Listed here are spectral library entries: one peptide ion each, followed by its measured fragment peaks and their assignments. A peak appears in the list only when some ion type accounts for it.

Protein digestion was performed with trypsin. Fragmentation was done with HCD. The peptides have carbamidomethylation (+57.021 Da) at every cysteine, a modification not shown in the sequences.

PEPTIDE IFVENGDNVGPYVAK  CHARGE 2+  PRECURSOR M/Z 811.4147
201.124 9 y2-17
218.150 31 y2
229.118 12 internal-VE
233.164 89 a2
261.160 100 b2
360.230 11 b3
577.339 20 y5
634.354 63 y6
733.436 13 y7
847.474 19 y8
1019.512 21 y10
1133.557 33 y11
1244.592 13 y12-18
1245.579 15 y12-17
1262.607 24 y12
1361.666 27 y13
Match confidence: 0.99